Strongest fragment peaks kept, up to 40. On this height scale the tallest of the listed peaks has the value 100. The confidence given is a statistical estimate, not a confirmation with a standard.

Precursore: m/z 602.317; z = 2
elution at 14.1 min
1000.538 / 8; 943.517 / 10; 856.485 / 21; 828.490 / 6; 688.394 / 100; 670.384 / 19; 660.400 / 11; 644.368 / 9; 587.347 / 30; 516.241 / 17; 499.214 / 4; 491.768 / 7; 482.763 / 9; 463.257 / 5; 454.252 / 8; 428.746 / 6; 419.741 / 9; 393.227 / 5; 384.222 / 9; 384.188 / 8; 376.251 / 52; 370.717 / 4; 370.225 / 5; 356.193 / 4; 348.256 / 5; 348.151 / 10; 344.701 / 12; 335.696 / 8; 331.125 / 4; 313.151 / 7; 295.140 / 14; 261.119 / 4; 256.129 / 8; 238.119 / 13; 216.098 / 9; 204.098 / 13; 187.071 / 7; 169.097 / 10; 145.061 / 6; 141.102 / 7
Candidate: [+304.2071]-APNTPASGAN - 0.99
Modifications: a TMTpro tag on the N-terminus; Chemical formula: C44[13C]7H83N13[15N]2O18; Calculated monoisotopic mass: 1202.6216 Da; Protein match: Protease 1 (P15636); Neutral mass: 1202.619 Da; Peptide ends: one end was not made by the enzyme; Order not shown by the fragments: P2-N3, P5-A6, A9-N10
Fragment matches:
1000.538 / 8 <b8>; 943.517 / 10 <b7>; 856.485 / 21 <b6>; 828.490 / 6 <a6>; 688.394 / 100 <b4>; 670.384 / 19 <b4-H2O>; 660.400 / 11 <a4>; 644.368 / 9 <unknown>; 587.347 / 30 <b3>; 516.241 / 17 <y6>; 499.214 / 4 <y6-NH3>; 491.768 / 7 <unknown>; 482.763 / 9 <unknown>; 463.257 / 5 <unknown>; 454.252 / 8 <unknown>; 428.746 / 6 <unknown>; 419.741 / 9 <unknown>; 393.227 / 5 <unknown>; 384.222 / 9 <unknown>; 384.188 / 8 <NTPA internal>; 376.251 / 52 <b1>; 370.717 / 4 <unknown>; 370.225 / 5 <unknown>; 356.193 / 4 <unknown>; 348.256 / 5 <a1>; 348.151 / 10 <y4>; 344.701 / 12 <unknown>; 335.696 / 8 <unknown>; 331.125 / 4 <y4-NH3>; 313.151 / 7 <PNT internal>; 295.140 / 14 <PNT-H2O internal>; 261.119 / 4 <y3>; 256.129 / 8 <PAS internal>; 238.119 / 13 <PAS-H2O internal>; 216.098 / 9 <NT internal>; 204.098 / 13 <y2>; 187.071 / 7 <y2-NH3>; 169.097 / 10 <PA internal>; 145.061 / 6 <SG internal>; 141.102 / 7 <PA-CO internal>

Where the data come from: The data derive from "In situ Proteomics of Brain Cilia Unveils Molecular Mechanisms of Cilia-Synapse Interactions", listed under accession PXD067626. The sample material stems from Mus musculus. Sample details: extract: streptavidin-enriched biotinylated proteins; fraction: fraction 3. Digested with trypsin. Fragmentation method: HCD.